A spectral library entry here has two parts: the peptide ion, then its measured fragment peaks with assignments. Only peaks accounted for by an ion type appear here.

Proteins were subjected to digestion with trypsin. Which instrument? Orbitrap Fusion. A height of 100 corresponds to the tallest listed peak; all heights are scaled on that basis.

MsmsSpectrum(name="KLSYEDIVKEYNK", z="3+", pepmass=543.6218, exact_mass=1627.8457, mz=np.array([136.0751,147.1121,173.1275,201.1224,223.1071,242.1865,251.1006,261.1560,341.1815,390.7167,424.2202,447.2578,537.9482,553.2649,569.2889,642.3161,650.8235,681.3538,685.8328,694.3408,708.3541,719.3242,736.3525,741.8822,742.3782,750.8827,763.3983,780.4230,849.4341,948.4970,1008.5409,1137.5703]), intensity=np.array([42,32,23,21,19,9,11,9,11,9,18,18,81,23,11,8,21,75,9,100,9,14,50,8,24,74,8,29,24,15,12,12]), ann=["immonium Y","y1","internal-LS-CO","internal-LS","internal-SY-CO","b2","internal-SY","y2","y5²⁺","y6²⁺","y3","y7²⁺","precursor-NH3³⁺","y4","y9²⁺","y10-NH3²⁺","y10²⁺","y5","y11-NH3²⁺","y11²⁺","a6","b6-NH3","b6","b12²⁺","y12-NH3²⁺","y12²⁺","y6-NH3","y6","b7","b8","y8","y9"])
Reliability: 99%